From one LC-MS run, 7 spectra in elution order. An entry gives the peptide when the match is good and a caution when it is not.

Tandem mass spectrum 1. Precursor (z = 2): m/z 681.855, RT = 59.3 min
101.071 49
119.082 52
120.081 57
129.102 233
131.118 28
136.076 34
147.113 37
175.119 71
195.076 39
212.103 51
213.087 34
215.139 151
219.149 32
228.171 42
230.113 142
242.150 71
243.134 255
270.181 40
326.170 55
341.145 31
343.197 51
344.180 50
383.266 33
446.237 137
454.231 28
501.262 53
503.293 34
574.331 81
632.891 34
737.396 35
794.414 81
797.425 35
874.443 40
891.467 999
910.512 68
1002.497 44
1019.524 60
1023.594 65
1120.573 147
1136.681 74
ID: IQ[Deamidated]TQPGYANTLR (0.98)
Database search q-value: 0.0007
Protein's organism: Mus musculus
Fragment assignments:
101.071 49 imm Q
119.082 52 n/a
120.081 57 n/a
129.102 233 n/a
131.118 28 n/a
136.076 34 imm Y
147.113 37 n/a
175.119 71 y1+
195.076 39 n/a
212.103 51 int TQ-H2O
213.087 34 n/a
215.139 151 a2+
219.149 32 n/a
228.171 42 n/a
230.113 142 int TQ
242.150 71 n/a
243.134 255 b2+
270.181 40 n/a
326.170 55 b3-H2O+
341.145 31 n/a
343.197 51 n/a
344.180 50 b3+
383.266 33 n/a
446.237 137 y8++
454.231 28 b4-H2O+
501.262 53 y9-H2O++
503.293 34 y4+
574.331 81 y5+
632.891 34 n/a
737.396 35 y6+
794.414 81 y7+
797.425 35 n/a
874.443 40 y8-NH3+
891.467 999 y8+
910.512 68 n/a
1002.497 44 y9-NH3+
1019.524 60 y9+
1023.594 65 n/a
1120.573 147 y10+
1136.681 74 n/a

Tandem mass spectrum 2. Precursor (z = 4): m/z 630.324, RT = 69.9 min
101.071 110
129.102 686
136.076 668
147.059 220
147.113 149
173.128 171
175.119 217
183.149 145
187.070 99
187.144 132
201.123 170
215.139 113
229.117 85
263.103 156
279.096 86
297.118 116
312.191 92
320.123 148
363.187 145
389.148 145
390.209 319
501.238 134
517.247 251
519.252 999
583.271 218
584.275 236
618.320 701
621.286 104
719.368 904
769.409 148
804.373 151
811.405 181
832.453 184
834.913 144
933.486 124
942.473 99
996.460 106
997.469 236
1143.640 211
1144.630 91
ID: KC[Carbamidomethyl]EVLC[Propionamide]NQSNKPITLTVEQSR (0.70)
Fragment assignments:
101.071 110 imm Q
129.102 686 n/a
136.076 668 n/a
147.059 220 n/a
147.113 149 n/a
173.128 171 int TV-CO
175.119 217 y1+
183.149 145 n/a
187.070 99 n/a
187.144 132 int IT-CO
201.123 170 int TV
215.139 113 int IT
229.117 85 int EV
263.103 156 n/a
279.096 86 n/a
297.118 116 n/a
312.191 92 int PIT
320.123 148 n/a
363.187 145 n/a
389.148 145 int C[Carbamidomethyl]EV
390.209 319 y3+
501.238 134 y4-H2O+
517.247 251 b4+
519.252 999 y4+
583.271 218 n/a
584.275 236 n/a
618.320 701 y5+
621.286 104 n/a
719.368 904 y6+
769.409 148 n/a
804.373 151 b6+
811.405 181 n/a
832.453 184 y7+
834.913 144 b14-H2O++
933.486 124 n/a
942.473 99 b16-NH3++
996.460 106 n/a
997.469 236 n/a
1143.640 211 y10+
1144.630 91 n/a

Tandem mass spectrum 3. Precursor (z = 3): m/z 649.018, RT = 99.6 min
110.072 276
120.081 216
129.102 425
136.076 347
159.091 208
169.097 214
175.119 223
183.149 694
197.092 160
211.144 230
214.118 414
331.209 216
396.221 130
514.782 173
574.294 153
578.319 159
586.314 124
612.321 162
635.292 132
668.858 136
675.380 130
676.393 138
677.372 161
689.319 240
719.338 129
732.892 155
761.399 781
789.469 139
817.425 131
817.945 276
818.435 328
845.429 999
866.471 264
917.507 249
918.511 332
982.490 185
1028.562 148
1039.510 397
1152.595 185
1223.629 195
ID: VNPLGGAIALGHPLGC[Propionamide]TGAR (0.70)
Fragment assignments:
110.072 276 imm H
120.081 216 n/a
129.102 425 n/a
136.076 347 n/a
159.091 208 n/a
169.097 214 n/a
175.119 223 y1+
183.149 694 int PL-CO
197.092 160 b2-NH3+
211.144 230 int PL
214.118 414 b2+
331.209 216 n/a
396.221 130 n/a
514.782 173 n/a
574.294 153 n/a
578.319 159 n/a
586.314 124 n/a
612.321 162 y12++
635.292 132 y6+
668.858 136 y13++
675.380 130 b15-H2O++
676.393 138 n/a
677.372 161 n/a
689.319 240 n/a
719.338 129 n/a
732.892 155 y15++
761.399 781 y16++
789.469 139 n/a
817.425 131 n/a
817.945 276 y17++
818.435 328 n/a
845.429 999 y8+
866.471 264 y18++
917.507 249 n/a
918.511 332 n/a
982.490 185 y9+
1028.562 148 n/a
1039.510 397 y10+
1152.595 185 y11+
1223.629 195 y12+

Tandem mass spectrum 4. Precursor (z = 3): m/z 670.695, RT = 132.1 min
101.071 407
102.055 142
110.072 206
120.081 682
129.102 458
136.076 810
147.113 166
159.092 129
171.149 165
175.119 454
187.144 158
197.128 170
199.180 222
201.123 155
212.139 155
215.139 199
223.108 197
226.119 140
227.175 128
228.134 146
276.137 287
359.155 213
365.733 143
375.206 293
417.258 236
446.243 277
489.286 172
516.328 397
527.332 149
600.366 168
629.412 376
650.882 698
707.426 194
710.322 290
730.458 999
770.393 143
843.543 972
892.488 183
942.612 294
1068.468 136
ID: M[Oxidation]KVAC[Trioxidation]ITEQVLTLVNKR (0.90)
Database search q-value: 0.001
Protein's organism: Mus musculus
Fragment assignments:
101.071 407 imm Q
102.055 142 imm E
110.072 206 n/a
120.081 682 n/a
129.102 458 n/a
136.076 810 n/a
147.113 166 n/a
159.092 129 n/a
171.149 165 n/a
175.119 454 y1+
187.144 158 int IT-CO
197.128 170 int IT-H2O
199.180 222 n/a
201.123 155 n/a
212.139 155 b2-CH4SO+
215.139 199 int IT
223.108 197 n/a
226.119 140 n/a
227.175 128 n/a
228.134 146 int QV
276.137 287 b2+
359.155 213 int TEQ
365.733 143 y6++
375.206 293 b3+
417.258 236 y3+
446.243 277 b4+
489.286 172 n/a
516.328 397 y4+
527.332 149 y9-NH3++
600.366 168 y10++
629.412 376 y5+
650.882 698 y11++
707.426 194 y12++
710.322 290 b6+
730.458 999 y6+
770.393 143 n/a
843.543 972 y7+
892.488 183 n/a
942.612 294 y8+
1068.468 136 b9+

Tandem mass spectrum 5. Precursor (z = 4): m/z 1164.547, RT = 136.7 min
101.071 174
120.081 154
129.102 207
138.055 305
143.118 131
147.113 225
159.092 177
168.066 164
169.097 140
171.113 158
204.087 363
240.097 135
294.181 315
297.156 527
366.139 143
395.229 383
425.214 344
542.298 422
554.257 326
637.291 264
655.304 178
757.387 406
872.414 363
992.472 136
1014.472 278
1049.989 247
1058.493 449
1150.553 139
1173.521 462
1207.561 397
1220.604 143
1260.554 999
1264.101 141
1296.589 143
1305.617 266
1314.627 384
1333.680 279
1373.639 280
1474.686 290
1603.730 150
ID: unknown

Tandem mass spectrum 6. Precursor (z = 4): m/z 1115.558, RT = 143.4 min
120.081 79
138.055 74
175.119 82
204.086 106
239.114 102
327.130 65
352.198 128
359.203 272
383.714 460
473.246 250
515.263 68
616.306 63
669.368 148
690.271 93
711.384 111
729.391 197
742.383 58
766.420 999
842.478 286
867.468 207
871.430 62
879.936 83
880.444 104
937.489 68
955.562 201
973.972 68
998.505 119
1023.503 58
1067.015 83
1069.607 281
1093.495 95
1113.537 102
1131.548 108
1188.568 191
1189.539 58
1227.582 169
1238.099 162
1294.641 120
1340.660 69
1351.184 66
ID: unidentified

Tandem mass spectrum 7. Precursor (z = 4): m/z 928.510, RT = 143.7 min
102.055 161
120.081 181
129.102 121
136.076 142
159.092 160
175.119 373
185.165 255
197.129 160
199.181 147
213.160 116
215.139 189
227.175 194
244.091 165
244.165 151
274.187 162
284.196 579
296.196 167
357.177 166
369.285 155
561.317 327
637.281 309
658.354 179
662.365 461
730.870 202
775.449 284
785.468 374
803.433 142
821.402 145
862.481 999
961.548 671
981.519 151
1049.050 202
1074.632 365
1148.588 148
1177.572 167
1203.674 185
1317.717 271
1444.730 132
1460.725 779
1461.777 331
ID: ITVNTFPPQVHLLPPPSEELALNELVSLTC[Propionamide]LVR (0.40)
Fragment assignments:
102.055 161 imm E
120.081 181 imm F
129.102 121 n/a
136.076 142 n/a
159.092 160 n/a
175.119 373 y1+
185.165 255 int LV-CO
197.129 160 b2-H2O+
199.181 147 int LL-CO
213.160 116 int LV
215.139 189 b2+
227.175 194 int LL
244.091 165 int NE
244.165 151 n/a
274.187 162 y2+
284.196 579 n/a
296.196 167 b3-H2O+
357.177 166 int LNE
369.285 155 n/a
561.317 327 y4+
637.281 309 int PPPSEE
658.354 179 b6-H2O+
662.365 461 y5+
730.870 202 n/a
775.449 284 y6+
785.468 374 n/a
803.433 142 n/a
821.402 145 n/a
862.481 999 y7+
961.548 671 y8+
981.519 151 n/a
1049.050 202 b19++
1074.632 365 y9+
1148.588 148 n/a
1177.572 167 n/a
1203.674 185 y10+
1317.717 271 y11+
1444.730 132 n/a
1460.725 779 n/a
1461.777 331 n/a

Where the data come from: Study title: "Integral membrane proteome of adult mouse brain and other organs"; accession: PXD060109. Sample origin: Mus musculus. Experimental condition: genotype: wild type; material: intestine; extract: integral membrane fraction (carbonate-extracted); time: adult. Enzyme used for proteolysis: trypsin.